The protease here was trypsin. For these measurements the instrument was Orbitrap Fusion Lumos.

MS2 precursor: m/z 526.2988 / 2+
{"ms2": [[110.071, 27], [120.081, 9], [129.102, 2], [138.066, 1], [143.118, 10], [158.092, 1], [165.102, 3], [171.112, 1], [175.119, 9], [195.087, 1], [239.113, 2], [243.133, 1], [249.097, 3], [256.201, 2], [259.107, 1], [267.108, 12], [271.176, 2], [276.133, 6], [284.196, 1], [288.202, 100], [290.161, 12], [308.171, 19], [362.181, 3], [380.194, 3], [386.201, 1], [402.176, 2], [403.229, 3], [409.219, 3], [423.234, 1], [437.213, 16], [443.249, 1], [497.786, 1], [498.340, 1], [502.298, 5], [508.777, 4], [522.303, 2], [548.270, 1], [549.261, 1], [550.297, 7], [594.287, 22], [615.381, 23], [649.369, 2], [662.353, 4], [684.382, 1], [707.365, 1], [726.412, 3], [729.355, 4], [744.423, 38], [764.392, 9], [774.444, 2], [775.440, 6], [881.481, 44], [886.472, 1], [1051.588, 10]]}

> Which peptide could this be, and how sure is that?
GIHELVDIR
Chance of being right: 99%

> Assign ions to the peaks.
- immonium H, 110.071
- a2, 143.118
- y1-NH3, 158.092
- b2, 171.112
- y1, 175.119
- internal-HE-CO, 239.113
- internal-EL, 243.133
- internal-HE-H2O, 249.097
- internal-HE, 267.108
- y2-NH3, 271.176
- y2, 288.202
- b3-H2O, 290.161
- b3, 308.171
- internal-IHE-H2O, 362.181
- internal-IHE, 380.194
- y3-NH3, 386.201
- y3, 403.229
- a4, 409.219
- b4, 437.213
- y8^2+, 497.786
- y4, 502.298
- a5, 522.303
- b5, 550.297
- y5, 615.381
- b6, 649.369
- y6-H2O, 726.412
- y6, 744.423
- b7, 764.392
- y7, 881.481
- precursor, 1051.588

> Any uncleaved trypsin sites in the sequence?
No missed sites.

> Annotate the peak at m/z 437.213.
m/z: 437.213 | Ion: b4 | Description: the first 4 residues (GIHE), charge 1+

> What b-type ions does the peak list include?
b2, b3, b4, b5, b6 and b7.

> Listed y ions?
y1, y2, y3, y4, y5, y6, y7 and y8.